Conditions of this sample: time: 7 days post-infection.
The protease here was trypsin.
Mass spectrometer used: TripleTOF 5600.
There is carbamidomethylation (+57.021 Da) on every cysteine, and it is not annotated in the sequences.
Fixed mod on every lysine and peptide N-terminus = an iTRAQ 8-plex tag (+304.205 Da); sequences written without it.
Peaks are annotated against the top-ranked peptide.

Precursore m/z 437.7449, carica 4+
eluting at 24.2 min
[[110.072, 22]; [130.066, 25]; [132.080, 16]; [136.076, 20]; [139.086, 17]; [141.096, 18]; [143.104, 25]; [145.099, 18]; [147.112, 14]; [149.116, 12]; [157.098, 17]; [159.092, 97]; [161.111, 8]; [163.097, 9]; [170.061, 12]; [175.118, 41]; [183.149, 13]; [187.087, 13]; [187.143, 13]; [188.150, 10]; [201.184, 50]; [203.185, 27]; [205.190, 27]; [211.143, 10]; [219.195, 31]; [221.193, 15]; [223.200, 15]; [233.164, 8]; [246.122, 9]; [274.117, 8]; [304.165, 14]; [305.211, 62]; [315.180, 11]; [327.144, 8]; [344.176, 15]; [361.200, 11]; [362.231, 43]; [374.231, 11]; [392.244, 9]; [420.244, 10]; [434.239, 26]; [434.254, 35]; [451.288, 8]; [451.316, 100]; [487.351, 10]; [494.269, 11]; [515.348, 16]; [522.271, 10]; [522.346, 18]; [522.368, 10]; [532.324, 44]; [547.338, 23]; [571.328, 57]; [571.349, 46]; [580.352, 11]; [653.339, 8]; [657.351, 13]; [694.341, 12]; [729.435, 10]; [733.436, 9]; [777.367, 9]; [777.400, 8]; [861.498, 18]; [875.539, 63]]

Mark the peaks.
451.316 -> y1 +K; 522.346 -> y2 +A; 392.244 -> y4 2+ +NF; 362.231 -> b1 +G; 522.271 -> b2 +C; 694.341 -> b4 +TA; 777.400 -> b5-H2O; 494.269 -> a2; 305.211 -> cleaved tag

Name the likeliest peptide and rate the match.
GCTATLGNFAK 99%

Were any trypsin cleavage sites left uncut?
None were missed.

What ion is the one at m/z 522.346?
The ion y2 gives the peak at m/z 522.346; it corresponds to the last 2 residues (AK), charge 1+.

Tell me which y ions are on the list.
y1, y2 and y4.

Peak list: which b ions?
b1, b2 and b4.